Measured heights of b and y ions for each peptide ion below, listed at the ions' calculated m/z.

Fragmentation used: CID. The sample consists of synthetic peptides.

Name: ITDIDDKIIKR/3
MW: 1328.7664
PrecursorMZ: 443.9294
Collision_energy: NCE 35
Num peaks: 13
175.119 2 y1
215.139 7 b2
265.195 1 y4^2+
303.214 1 y2
329.242 6 y5^2+
330.166 2 b3
386.756 9 y6^2+
416.298 3 y3
500.811 8 y8^2+
529.382 2 y4
558.277 100 b5
608.848 42 y10^2+
673.304 3 b6

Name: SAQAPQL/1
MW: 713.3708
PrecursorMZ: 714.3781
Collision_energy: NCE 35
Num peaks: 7
260.160 1 y2
357.213 100 y3
358.172 6 b4
428.250 15 y4
455.225 2 b5
556.309 9 y5
583.283 13 b6

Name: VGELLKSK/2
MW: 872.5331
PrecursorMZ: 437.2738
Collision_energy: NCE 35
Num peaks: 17
147.113 10 y1
157.097 21 b2
234.145 20 y2
286.140 30 b3
294.708 2 y5^2+
320.705 2 b6^2+
359.229 31 y6^2+
362.240 30 y3
387.740 100 y7^2+
399.224 21 b4
475.324 59 y4
512.308 15 b5
588.408 66 y5
640.403 15 b6
717.451 39 y6
727.435 15 b7
774.472 72 y7

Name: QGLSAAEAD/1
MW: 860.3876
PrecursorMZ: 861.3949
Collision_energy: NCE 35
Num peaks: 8
299.171 6 b3
457.241 7 b5
476.199 7 y5
528.278 16 b6
563.231 5 y6
657.320 64 b7
728.357 100 b8
733.336 1 y8

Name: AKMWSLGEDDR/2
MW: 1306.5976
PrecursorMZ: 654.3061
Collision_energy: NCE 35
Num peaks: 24
200.139 11 b2
290.146 56 y2
296.122 11 y5^2+
331.180 19 b3
352.664 3 y6^2+
359.191 2 b6^2+
405.173 17 y3
452.223 11 b8^2+
489.220 8 y8^2+
517.259 22 b4
534.215 14 y4
554.740 6 y9^2+
591.237 72 y5
604.291 12 b5
618.788 27 y10^2+
704.321 34 y6
717.375 25 b6
774.397 11 b7
791.353 86 y7
903.439 11 b8
977.432 86 y8
1018.466 75 b9
1108.473 100 y9
1133.493 19 b10

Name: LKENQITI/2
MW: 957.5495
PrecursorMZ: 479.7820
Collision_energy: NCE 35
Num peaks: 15
233.150 67 y2
242.186 23 b2
243.140 3 b4^2+
346.234 28 y3
363.711 4 b6^2+
371.229 5 b3
414.235 67 b7^2+
423.240 13 y7^2+
485.272 5 b4
588.335 4 y5
613.330 42 b5
717.378 19 y6
726.414 100 b6
827.462 79 b7
845.473 6 y7

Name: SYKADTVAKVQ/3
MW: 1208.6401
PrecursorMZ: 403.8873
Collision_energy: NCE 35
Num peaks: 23
147.076 4 y1
223.142 11 y4^2+
246.145 1 y2
251.103 4 b2
272.676 10 y5^2+
283.134 1 b5^2+
323.200 2 y6^2+
333.658 7 b6^2+
374.240 42 y3
379.198 3 b3
380.714 3 y7^2+
383.193 37 b7^2+
416.232 2 y8^2+
418.711 3 b8^2+
445.277 100 y4
480.280 12 y9^2+
482.759 2 b9^2+
532.293 7 b10^2+
544.345 7 y5
561.811 2 y10^2+
565.262 3 b5
666.309 25 b6
765.378 2 b7

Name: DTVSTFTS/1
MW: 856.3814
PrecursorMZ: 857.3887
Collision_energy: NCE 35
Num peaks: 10
316.150 2 b3
354.166 1 y3
403.182 1 b4
455.214 6 y4
504.230 7 b5
542.246 16 y5
641.314 9 y6
651.298 86 b6
742.362 19 y7
752.346 100 b7

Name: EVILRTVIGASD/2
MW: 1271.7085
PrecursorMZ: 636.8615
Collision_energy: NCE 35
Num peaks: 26
221.077 23 y2
229.118 4 b2
292.114 4 y3
342.202 5 b3
349.135 25 y4
356.721 2 b6^2+
455.286 4 b4
462.219 35 y5
462.797 7 b8^2+
466.264 2 y9^2+
491.308 3 b9^2+
522.806 12 y10^2+
526.827 16 b10^2+
561.288 22 y6
570.343 70 b11^2+
572.340 10 y11^2+
611.388 18 b5
662.336 9 y7
712.435 4 b6
811.504 35 b7
818.437 11 y8
924.588 100 b8
931.521 12 y9
981.609 8 b9
1044.605 10 y10
1052.646 46 b10

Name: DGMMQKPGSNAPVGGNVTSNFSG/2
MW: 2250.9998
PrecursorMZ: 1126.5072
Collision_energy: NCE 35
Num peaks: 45
424.183 2 y4
435.137 5 b4
511.215 6 y5
563.195 18 b5
607.768 2 b12^2+
612.262 11 y6
685.813 1 b14^2+
691.290 14 b6
711.331 5 y7
771.345 1 b16^2+
788.343 1 b7
820.880 3 b17^2+
825.374 3 y8
845.364 6 b8
871.403 6 b18^2+
882.395 3 y9
909.442 11 y19^2+
914.919 4 b19^2+
932.396 7 b9
939.417 33 y10
971.941 15 b20^2+
974.963 22 y20^2+
1038.485 4 y11
1040.483 6 y21^2+
1045.475 59 b21^2+
1046.439 27 b10
1068.994 16 y22^2+
1088.991 29 b22^2+
1117.476 23 b11
1135.538 34 y12
1206.575 27 y13
1214.529 2 b12
1313.598 68 b13
1320.618 7 y14
1370.619 11 b14
1407.650 5 y15
1427.641 6 b15
1464.671 2 y16
1541.683 11 b16
1561.724 100 y17
1640.752 31 b17
1689.819 19 y18
1741.800 20 b18
1817.878 2 y19
1828.832 7 b19

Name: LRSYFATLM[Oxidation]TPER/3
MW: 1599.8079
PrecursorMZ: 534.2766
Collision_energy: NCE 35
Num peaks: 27
175.119 6 y1
201.111 2 y3^2+
251.635 4 y4^2+
304.162 2 y2
325.152 6 y5^2+
369.700 6 b6^2+
381.694 10 y6^2+
401.214 17 y3
420.224 15 b7^2+
432.218 15 y7^2+
467.737 100 y8^2+
476.766 19 b8^2+
502.262 33 y4
520.288 4 b4
541.271 23 y9^2+
550.284 19 b9^2+
600.808 15 b10^2+
622.803 6 y10^2+
649.297 48 y5
667.356 8 b5
713.855 6 b12^2+
738.393 13 b6
744.369 10 y12^2+
762.381 8 y6
839.441 15 b7
863.429 4 y7
952.525 4 b8